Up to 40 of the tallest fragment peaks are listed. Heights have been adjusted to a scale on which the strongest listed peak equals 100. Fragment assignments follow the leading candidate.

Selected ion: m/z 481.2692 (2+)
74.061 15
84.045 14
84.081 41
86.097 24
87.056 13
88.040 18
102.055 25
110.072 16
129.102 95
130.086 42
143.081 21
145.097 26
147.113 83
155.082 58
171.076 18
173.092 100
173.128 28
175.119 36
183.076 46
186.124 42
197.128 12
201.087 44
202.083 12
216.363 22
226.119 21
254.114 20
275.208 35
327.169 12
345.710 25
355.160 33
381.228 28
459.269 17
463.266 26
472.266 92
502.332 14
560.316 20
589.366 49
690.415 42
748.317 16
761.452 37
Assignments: 147.113 -> y1 +K, 275.208 -> y2 +K, 502.332 -> y4 +NL, 589.366 -> y5 +S, 690.415 -> y6 +T, 345.710 -> y6(2+), 761.452 -> y7 +A, 381.228 -> y7(2+), 201.087 -> b2 +EA, 129.102 -> y1-H2O, 130.086 -> y1-NH3, 183.076 -> b2-H2O, 254.114 -> b3-H2O, 355.160 -> b4-H2O, 102.055 -> a1, 173.092 -> a2, 472.266 -> precursor-H2O(2+), 143.081 -> int AA, 202.083 -> int SN, 74.061 -> imm. T, 84.045 -> imm. E-H2O, 84.081 -> imm. K-NH3, 86.097 -> imm. L/I, 87.056 -> imm. N
Ranked matches:
1. EAATSNLKK: 0.99
Theoretical neutral mass: 960.5240 Da
Explained intensity: 71%
Bonds covered: 6 of 8
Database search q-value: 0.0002
Species: Mus musculus
Order taken from the database: E1-A2, N6-L7

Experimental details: The biological material was derived from Mus musculus. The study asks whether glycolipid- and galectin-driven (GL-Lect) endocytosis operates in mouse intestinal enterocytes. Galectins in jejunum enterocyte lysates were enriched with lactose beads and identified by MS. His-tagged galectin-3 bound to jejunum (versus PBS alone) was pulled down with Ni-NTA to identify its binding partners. Sample details: strain: C57BL/6; material: jejunum enterocytes. Protein cleavage by trypsin. Fragmentation mode: HCD.